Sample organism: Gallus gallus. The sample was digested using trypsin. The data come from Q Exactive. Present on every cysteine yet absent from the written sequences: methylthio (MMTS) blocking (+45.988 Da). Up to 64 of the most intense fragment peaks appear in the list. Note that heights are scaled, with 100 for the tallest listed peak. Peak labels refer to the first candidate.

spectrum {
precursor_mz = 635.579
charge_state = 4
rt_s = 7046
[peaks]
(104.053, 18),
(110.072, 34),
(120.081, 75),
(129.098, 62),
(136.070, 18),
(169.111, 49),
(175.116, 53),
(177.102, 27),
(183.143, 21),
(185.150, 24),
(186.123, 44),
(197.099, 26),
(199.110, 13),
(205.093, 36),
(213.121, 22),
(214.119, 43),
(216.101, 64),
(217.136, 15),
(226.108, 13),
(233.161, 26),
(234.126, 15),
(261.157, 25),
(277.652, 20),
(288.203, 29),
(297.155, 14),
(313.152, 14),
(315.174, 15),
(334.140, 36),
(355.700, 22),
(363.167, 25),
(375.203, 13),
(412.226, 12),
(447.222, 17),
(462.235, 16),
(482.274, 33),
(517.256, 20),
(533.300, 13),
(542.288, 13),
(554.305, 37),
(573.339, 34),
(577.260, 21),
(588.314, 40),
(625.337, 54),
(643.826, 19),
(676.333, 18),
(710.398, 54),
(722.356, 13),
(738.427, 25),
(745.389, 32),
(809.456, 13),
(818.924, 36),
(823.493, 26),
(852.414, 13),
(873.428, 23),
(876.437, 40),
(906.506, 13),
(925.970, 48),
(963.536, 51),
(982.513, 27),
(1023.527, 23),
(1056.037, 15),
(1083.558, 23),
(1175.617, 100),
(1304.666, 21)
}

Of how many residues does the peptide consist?
It has 23 residues.

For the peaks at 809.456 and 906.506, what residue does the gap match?
gap=97.050; residue=proline (P); residue mass=97.053

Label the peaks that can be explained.
175.116 (y1 +R) | 288.203 (y2 +I) | 554.305 (y4 +HE) | 277.652 (y4^2) | 625.337 (y5 +A) | 738.427 (y6 +L) | 809.456 (y7 +A) | 906.506 (y8 +P) | 963.536 (y9 +G) | 482.274 (y9^2) | 1175.617 (y11 +PD) | 588.314 (y11^2) | 1304.666 (y12 +E) | 745.389 (y14^2 +GK) | 818.924 (y15^2 +F) | 876.437 (y16^2 +D) | 925.970 (y17^2 +V) | 982.513 (y18^2 +L) | 1056.037 (y19^2 +F) | 214.119 (b2 +VN) | 643.826 (y12-H2O^2) | 297.155 (b3-H2O) | 722.356 (b13-H2O^2) | 186.123 (a2) | 363.167 (int TNF) | 375.203 (int NFL) | 462.235 (int FGKE) | 110.072 (imm H) | 120.081 (imm F)

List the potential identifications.
- VNTNFLVDFGKEPDGPALAHEIR [firm, 99%]

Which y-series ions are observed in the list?
y1, y2, y4, y5, y6, y7, y8, y9, y11, y12, y14, y15, y16, y17, y18 and y19.

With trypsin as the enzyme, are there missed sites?
1 altogether: after K11.